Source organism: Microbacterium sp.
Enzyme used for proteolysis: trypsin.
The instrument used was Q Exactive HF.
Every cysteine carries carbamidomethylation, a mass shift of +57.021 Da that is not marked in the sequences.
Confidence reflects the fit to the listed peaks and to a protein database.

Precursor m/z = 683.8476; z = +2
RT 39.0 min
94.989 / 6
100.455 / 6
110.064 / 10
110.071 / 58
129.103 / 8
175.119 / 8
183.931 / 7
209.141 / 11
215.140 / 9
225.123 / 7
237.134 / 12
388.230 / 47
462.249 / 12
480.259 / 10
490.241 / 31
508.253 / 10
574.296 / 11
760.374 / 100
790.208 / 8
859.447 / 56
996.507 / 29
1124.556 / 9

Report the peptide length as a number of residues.
13 residues long.

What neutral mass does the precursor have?
The m/z less the proton mass (1.00728), all multiplied by 2, is 1365.681 Da.

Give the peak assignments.
175.119 (y(1) +R); 388.230 (y(4) +GGV); 574.296 (y(6) +AD); 760.374 (y(7) +W); 859.447 (y(8) +V); 996.507 (y(9) +H); 1124.556 (y(11) +GA); 508.253 (b(5)); 490.241 (b(9)++); 225.123 (b(2)-H2O); 215.140 (a(2)); 480.259 (a(5)); 209.141 (internal HV-CO); 237.134 (internal HV); 110.071 (immonium H)

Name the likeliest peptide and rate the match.
ELGAHVWADGGVR, 0.99